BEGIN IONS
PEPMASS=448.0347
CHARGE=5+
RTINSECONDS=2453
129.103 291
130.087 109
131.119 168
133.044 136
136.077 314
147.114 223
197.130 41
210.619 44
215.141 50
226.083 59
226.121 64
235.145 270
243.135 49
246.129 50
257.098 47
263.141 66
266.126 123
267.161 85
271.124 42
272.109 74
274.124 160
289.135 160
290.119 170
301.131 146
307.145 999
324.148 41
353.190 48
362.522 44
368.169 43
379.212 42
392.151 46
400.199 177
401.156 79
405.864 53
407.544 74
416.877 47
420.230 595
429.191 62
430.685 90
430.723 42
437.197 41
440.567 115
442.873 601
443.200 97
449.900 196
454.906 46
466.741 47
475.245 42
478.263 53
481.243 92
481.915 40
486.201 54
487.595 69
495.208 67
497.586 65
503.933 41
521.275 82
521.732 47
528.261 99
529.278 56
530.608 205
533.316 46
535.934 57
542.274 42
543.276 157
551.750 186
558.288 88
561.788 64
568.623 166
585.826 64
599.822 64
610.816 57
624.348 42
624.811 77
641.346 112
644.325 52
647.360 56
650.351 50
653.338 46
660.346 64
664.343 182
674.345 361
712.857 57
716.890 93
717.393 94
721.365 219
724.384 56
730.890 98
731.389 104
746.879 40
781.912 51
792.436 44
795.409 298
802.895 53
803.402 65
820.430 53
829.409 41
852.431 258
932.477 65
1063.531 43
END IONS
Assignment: VYHQLMGHRPQLENLLC(cam)K
Posterior probability: 99%
Modifications: carbamidomethylation on C17 | Elemental formula: C98H158N30O26S2 | Share of listed intensity explained: 59% | Bond coverage: 13 of 17 | Precursor neutral mass: 2235.137 Da | Order not shown by the fragments: V1-Y2, M6-G7, H8-R9, P10-Q11
Identified fragments:
129.103 y1-18
130.087 y1-17
133.044 immonium C(cam)
136.077 immonium Y
147.114 y1
210.619 y3^2+
215.141 internal LE-28
226.121 internal PQ
235.145 a2
243.135 internal LE
246.129 internal LC(cam)-28
263.141 b2
266.126 internal HQ
267.161 y4^2+
274.124 internal LC(cam)
289.135 y2-18
290.119 y2-17
301.131 internal YH
307.145 y2
379.212 internal HQL
400.199 b3
420.230 y3
429.191 internal YHQ
449.900 b11^3+
487.595 b12^3+
528.261 b4
530.608 b13^3+
533.316 y4
542.274 internal YHQL
561.788 b9^2+
568.623 b14^3+
641.346 b5
647.360 y5
674.345 b11^2+
724.384 y12-17^2+
730.890 b12^2+
731.389 b12^2+ iso1
795.409 b13^2+
829.409 b7
852.431 b14^2+

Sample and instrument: The protease used was trypsin. Mass spectrometer: Orbitrap Exploris 480. Fragmentation method: HCD.